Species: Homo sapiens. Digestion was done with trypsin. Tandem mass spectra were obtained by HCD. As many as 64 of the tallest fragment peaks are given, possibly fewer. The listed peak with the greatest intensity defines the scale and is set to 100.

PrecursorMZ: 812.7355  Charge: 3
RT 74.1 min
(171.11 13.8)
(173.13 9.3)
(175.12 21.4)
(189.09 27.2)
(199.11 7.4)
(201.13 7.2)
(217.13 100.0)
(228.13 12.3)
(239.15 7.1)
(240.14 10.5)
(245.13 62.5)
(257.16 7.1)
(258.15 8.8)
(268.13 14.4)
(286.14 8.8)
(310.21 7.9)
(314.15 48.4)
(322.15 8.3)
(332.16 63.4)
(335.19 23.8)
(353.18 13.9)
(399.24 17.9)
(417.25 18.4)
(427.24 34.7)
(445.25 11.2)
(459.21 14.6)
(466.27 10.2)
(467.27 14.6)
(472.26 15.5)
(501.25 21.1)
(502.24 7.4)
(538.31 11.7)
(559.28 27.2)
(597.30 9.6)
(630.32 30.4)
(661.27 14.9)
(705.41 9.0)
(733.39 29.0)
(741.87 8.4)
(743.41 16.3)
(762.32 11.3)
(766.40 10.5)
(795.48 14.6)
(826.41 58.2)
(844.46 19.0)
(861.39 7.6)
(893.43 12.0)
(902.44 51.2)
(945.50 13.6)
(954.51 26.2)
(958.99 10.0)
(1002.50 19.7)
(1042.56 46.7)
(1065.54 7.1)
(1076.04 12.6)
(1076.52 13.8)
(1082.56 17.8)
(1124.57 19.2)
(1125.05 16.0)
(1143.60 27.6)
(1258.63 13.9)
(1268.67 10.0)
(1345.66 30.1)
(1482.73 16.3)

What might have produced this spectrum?
1. STPFSIPSHHSDTPTTLASHSTK: 99%

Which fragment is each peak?
189.09 -> b2, 258.15 -> a3, 268.13 -> b3-H2O, 286.14 -> b3, 314.15 -> internal PFS-H2O, 322.15 -> internal PSH, 332.16 -> internal PFS, 335.19 -> y3, 445.25 -> internal PFSI, 459.21 -> internal PSHH, 472.26 -> y4, 502.24 -> b5-H2O, 559.28 -> y5, 630.32 -> y6, 661.27 -> internal PSHHSD, 741.87 -> y14^2, 743.41 -> y7, 844.46 -> y8, 893.43 -> y17-H2O^2, 902.44 -> y17^2, 945.50 -> y9, 958.99 -> y18^2, 1002.50 -> y19^2, 1042.56 -> y10, 1076.04 -> y20^2, 1124.57 -> y21^2, 1143.60 -> y11, 1258.63 -> y12, 1345.66 -> y13, 1482.73 -> y14

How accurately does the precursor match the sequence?
Error in ppm: +5.3 (calculated m/z 812.7312).